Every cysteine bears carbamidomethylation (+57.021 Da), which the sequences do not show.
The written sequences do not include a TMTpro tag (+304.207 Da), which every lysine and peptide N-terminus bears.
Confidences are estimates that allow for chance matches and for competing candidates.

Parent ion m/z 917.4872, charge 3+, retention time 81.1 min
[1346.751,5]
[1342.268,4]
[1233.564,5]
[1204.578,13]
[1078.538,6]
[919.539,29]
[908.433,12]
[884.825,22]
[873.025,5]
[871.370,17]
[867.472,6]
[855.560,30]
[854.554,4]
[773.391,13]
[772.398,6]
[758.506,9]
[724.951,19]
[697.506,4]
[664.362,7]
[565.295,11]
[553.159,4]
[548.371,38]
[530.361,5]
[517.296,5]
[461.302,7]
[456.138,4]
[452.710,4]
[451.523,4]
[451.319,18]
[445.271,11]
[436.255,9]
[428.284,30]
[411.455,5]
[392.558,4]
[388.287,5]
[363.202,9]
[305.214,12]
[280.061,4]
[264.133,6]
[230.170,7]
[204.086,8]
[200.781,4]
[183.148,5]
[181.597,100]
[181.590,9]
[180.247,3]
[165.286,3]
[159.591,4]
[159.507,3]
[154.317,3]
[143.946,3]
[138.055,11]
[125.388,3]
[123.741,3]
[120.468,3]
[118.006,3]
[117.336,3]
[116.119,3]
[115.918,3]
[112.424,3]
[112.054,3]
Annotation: y1 +K at 451.319 | y5 at 919.539 | y7++ +PK at 724.951 | b1 +M at 436.255 | b2 +E at 565.295 | b3 +V at 664.362 | b5 +ED at 908.433 | b7 +GL at 1078.538 | y11-H3PO4++ at 873.025 | b9-H3PO4 at 1204.578 | b11-H3PO4++ at 867.472 | parent-H3PO4+++ at 884.825 | tag ion at 305.214
Possible identities:
1) MEVEDGLGS(+79.97)PKPEEIK, probability 99%
Elemental formula: C99[13C]21H200N21[15N]6O40PS
Source protein: Mediator of RNA polymerase II transcription subunit 13-like (Med13l, Q6JPI3)
Measured neutral mass: 2749.440 Da

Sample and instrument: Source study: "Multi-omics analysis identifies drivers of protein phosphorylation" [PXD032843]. Sample from Mus musculus. Recorded for this sample: strain: Collaborative Cross strains (mixed in multiplex); material: heart; treatment: fasted 6 hours; extract: Fe-NTA phosphopeptide enrichment; multiplexed samples: male and female mice of 58 Collaborative Cross strains plus pooled reference. Enzyme used for proteolysis: trypsin. Fragment ions were generated by HCD.